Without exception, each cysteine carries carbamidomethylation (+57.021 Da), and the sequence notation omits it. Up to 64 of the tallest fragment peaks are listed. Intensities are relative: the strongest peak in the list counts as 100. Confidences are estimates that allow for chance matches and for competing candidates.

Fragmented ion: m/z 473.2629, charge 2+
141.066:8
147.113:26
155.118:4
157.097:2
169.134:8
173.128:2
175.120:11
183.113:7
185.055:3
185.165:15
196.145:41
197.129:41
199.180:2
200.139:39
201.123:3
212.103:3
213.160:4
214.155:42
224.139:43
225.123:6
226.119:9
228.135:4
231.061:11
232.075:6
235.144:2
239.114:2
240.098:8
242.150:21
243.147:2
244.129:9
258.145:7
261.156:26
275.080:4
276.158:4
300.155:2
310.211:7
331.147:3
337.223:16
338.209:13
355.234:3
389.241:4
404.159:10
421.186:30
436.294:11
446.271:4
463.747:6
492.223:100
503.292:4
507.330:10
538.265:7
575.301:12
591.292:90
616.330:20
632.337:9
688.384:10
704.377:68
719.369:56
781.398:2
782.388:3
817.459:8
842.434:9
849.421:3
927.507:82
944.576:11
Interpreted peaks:
  147.113 y1
  261.156 y2
  421.186 y3
  492.223 y4
  591.292 y5
  704.377 y6
  817.459 y7
  242.150 b2
  355.234 b3
  243.147 y2-H2O
  244.129 y2-NH3
  404.159 y3-NH3
  224.139 b2-H2O
  225.123 b2-NH3
  337.223 b3-H2O
  338.209 b3-NH3
  436.294 b4-H2O
  507.330 b5-H2O
  781.398 b7-H2O
  782.388 b7-NH3
  214.155 a2
  185.165 internal IV-CO
  213.160 internal IV
  232.075 internal AC
  275.080 internal CN
Proposed peptide: QLIVACNK
Reliability: secure, 99%
Calculated mass: 944.5113 Da; Intensity explained: 55%; Bonds covered: 7 of 7; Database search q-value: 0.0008; Measured neutral mass: 944.511 Da; Residues whose order the peaks leave open: none

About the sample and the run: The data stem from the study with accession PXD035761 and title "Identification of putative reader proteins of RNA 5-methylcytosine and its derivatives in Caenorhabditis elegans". In terms of species, the sample is from Caenorhabditis elegans. The sample: material: whole worm lysate, RNA bait pulldown; time: gravid adult; medium: NGM plates with E. coli HB101. The sample was digested using trypsin. Spectra were acquired on Q Exactive. The peak lists were processed by MaxQuant, which moves fragments of known charge to their 1+ m/z.